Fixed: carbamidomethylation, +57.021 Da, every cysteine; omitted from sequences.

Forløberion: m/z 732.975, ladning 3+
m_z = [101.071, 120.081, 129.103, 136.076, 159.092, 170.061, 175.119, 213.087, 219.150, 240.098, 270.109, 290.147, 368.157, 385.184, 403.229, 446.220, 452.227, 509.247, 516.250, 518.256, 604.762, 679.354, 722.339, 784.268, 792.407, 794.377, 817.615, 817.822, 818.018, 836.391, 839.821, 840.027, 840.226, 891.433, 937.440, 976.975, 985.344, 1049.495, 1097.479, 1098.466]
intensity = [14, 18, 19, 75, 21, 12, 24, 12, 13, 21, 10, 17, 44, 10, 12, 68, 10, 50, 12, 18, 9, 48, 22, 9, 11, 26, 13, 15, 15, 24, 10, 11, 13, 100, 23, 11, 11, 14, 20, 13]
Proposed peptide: MGM[+15.9949]GNNYSGGYGTPDGLGGYGR, probability 45%; else M[+15.9949]GMGNNYSGGYGTPDGLGGYGR, probability 45%
Fragment assignments (first sequence):
  136.076 Imm-Y
  175.119 y1
  213.087 PD internal
  270.109 PDG internal
  446.220 y9^2
  452.227 y4
  509.247 y5
  516.250 y11-H2O^2
  679.354 y7
  784.268 b7
  794.377 y8
  891.433 y9
  985.344 b10
  1049.495 y11

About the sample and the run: The sample comes from Homo sapiens. Sample details: strain: HEK293T; medium: DMEM with 10% fetal calf serum and 2 mM glutamine; method: Q Exactive, HCD, label-free. Proteins were proteolysed with trypsin. Spectra were acquired by HCD fragmentation.